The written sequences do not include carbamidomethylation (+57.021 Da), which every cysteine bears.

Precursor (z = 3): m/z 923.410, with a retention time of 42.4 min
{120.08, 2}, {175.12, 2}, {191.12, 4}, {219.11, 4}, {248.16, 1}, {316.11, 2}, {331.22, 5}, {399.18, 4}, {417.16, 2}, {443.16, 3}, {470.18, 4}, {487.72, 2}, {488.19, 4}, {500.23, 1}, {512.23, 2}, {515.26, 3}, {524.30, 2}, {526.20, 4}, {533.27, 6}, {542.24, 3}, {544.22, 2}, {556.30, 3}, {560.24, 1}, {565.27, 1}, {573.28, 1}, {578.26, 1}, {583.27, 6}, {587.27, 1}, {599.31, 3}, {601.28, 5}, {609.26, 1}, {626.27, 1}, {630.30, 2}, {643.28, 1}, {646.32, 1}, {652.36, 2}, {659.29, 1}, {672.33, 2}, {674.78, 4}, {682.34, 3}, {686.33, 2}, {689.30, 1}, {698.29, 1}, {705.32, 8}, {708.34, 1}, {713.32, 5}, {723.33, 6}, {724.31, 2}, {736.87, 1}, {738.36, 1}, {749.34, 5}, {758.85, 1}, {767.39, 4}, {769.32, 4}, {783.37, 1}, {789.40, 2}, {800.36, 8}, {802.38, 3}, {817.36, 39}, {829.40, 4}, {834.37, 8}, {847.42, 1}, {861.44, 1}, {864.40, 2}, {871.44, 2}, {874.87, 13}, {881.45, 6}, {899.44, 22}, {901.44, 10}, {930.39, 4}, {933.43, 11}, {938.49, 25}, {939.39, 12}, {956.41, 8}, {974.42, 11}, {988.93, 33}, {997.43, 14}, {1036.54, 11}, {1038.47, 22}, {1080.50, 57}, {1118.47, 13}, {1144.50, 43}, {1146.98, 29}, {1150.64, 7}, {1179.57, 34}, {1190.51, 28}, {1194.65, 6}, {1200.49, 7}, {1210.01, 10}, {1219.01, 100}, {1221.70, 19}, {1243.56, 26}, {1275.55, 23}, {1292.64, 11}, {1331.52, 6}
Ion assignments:
175.12 → y1
331.22 → y2
974.42 → y7
487.72 → y7^2+
609.26 → y10^2+
674.78 → y11^2+
724.31 → y12^2+
817.36 → y14^2+
874.87 → y15^2+
939.39 → y16^2+
988.93 → y17^2+
1038.47 → y18^2+
1118.47 → y19^2+
1146.98 → y20^2+
1190.51 → y21^2+
1219.01 → y22^2+
1275.55 → y23^2+
219.11 → b2
533.27 → b6
630.30 → y5-H2O
956.41 → y7-H2O
1200.49 → y10-NH3
1331.52 → y11-NH3
930.39 → y16-H2O^2+
1210.01 → y22-H2O^2+
515.26 → b6-H2O
191.12 → a2
120.08 → F immonium
Candidate: AFIGSGCVVEDSVVMGADYYDSDRR
ID confidence: 99%
Alternative assignments: none in contention
PTMs: only the fixed ones; Chemical formula: C117H178N32O42S2; Matched intensity: 47%; Bonds covered: 16 of 24; From protein: glucose-1-phosphate adenylyltransferase (PPAR00522_LOCUS6179, A0A6U0V060); Residues: 443-467; Order not fixed by the main ion series: A1-F2, S12-V13, G16-D18, Y19-D23
Probably co-isolated: TAEDALVFVEGM(+15.99)QFDR, 2+, precursor 922.42. Ions: b4 417.16, b5 488.19, y4 565.27, b6 601.28, y6 769.32, b8 847.42, y8 997.43, y9 1144.50, y10 1243.56

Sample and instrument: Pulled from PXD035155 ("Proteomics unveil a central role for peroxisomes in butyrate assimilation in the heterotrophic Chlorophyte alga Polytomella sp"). The material is from Polytomella sp. SAG 198.80. Sample conditions: strain: SAG 198.80; material: cells; medium: HAP medium with acetate (1 gC/L); time: exponential growth phase. Digestion: trypsin. Recorded on Q Exactive HF.